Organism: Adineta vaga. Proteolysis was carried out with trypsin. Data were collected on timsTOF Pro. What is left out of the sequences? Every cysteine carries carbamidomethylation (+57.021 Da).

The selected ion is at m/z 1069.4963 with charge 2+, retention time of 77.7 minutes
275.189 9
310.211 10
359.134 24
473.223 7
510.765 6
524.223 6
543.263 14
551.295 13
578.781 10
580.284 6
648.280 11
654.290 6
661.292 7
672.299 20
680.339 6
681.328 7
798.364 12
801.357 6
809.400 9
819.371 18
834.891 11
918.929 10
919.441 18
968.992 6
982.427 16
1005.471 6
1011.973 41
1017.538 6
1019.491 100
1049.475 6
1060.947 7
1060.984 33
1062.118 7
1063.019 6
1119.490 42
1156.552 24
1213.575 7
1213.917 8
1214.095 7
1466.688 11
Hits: {"DWGLAEFYHPNQEYNVR": "high, 99%"}
Calculated monoisotopic mass: 2136.9654 Da; Explained intensity: 70%; Observed mass: 2136.978 Da; Termini: one end was not made by the enzyme; Order not fixed by the main ion series: L4-A5, P10-Q12, Y14-R17
Peak identities: 1019.491 y8, 1119.490 b9, 1011.973 y16(2+), 1060.984 precursor-NH3(2+), 1156.552 y9, 359.134 b3, 672.299 b6, 819.371 b7, 982.427 b8, 543.263 b5, 551.295 y4, 798.364 y12(2+), 1466.688 y11, 578.781 y9(2+), 918.929 y15(2+), 801.357 b7-H2O, 654.290 b6-H2O, 680.339 y5